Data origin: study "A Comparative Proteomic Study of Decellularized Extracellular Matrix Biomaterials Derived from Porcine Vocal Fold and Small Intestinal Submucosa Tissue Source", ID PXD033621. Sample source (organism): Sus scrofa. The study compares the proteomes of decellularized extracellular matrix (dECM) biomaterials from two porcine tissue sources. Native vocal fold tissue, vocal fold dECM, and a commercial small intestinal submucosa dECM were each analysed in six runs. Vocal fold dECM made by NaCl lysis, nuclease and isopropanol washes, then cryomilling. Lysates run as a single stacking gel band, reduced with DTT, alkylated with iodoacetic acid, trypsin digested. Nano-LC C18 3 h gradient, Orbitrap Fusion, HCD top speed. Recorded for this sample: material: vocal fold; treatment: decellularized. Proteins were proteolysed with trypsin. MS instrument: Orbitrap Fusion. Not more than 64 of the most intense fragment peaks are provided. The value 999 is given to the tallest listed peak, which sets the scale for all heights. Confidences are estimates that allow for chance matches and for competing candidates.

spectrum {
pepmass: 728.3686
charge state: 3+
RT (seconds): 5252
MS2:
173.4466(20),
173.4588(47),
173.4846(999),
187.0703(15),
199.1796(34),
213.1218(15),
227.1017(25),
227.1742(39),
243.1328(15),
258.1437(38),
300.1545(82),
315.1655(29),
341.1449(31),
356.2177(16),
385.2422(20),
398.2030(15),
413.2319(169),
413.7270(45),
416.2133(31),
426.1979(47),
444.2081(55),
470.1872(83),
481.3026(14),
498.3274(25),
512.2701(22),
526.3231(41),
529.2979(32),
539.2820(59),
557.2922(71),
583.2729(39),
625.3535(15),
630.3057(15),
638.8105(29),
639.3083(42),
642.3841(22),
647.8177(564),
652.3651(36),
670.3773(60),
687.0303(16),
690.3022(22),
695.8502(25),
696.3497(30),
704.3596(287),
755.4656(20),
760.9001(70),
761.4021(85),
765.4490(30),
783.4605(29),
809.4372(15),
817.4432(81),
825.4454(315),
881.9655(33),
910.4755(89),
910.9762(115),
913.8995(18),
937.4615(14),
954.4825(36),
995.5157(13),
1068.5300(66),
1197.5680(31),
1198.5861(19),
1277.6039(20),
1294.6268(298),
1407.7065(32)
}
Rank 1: no peptide assigned